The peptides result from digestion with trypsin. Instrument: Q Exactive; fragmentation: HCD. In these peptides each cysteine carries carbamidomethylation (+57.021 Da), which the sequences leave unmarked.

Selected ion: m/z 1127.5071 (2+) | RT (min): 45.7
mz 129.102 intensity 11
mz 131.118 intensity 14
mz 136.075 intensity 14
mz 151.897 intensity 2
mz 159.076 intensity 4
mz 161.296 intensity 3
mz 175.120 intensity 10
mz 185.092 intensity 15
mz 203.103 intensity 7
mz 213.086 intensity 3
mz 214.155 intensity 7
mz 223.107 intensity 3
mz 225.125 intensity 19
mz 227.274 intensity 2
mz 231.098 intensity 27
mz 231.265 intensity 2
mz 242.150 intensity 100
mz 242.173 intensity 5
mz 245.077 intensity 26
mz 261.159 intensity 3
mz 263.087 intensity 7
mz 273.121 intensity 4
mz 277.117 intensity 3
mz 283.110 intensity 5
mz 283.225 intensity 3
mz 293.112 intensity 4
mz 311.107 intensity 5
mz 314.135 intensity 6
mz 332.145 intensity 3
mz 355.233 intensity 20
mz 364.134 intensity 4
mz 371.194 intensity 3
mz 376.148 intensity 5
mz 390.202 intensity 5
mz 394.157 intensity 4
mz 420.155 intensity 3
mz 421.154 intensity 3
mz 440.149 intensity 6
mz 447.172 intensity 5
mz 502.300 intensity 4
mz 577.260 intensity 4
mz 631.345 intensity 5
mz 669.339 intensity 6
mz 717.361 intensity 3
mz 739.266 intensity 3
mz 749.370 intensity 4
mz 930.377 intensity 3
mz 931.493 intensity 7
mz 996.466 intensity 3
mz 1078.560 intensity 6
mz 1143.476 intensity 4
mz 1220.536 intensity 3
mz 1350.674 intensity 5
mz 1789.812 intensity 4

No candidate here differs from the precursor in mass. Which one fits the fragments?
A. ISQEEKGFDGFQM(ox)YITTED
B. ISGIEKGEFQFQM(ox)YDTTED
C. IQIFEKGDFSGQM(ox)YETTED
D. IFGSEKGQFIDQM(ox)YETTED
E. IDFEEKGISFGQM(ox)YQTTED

C, peptide IQIFEKGDFSGQM(ox)YETTED. Matching the b and y ions to the spectrum gives 5 for A, 4 for B, 12 for C, 7 for D and 4 for E.

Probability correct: 99%
Peak annotations: b2 (242.15) | int(ET) (231.10) | y2-H2O (245.08) | b3 (355.23) | b2-NH3 (225.13) | int(TT-H2O) (185.09) | immonium Y (136.08) | int(TT) (203.10) | b8 (931.49) | a2 (214.16) | y2 (263.09) | int(ETT-H2O) (314.14) | b9 (1078.56) | int(M(ox)YE) (440.15) | int(M(ox)Y) (311.11) | int(M(ox)Y-CO) (283.11) | b5 (631.35) | y4-H2O (447.17) | int(IFE) (390.20) | b12 (1350.67) | b4 (502.30) | int(YE) (293.11) | int(SGQ) (273.12) | b13(2+) (749.37) | b15 (1789.81) | y3 (364.13) | y6-H2O (739.27) | int(FE) (277.12) | b17(2+) (996.47) | int(ETT) (332.15) | int(SGQM(ox)) (420.16) | int(ET-H2O) (213.09) | int(IF) (261.16)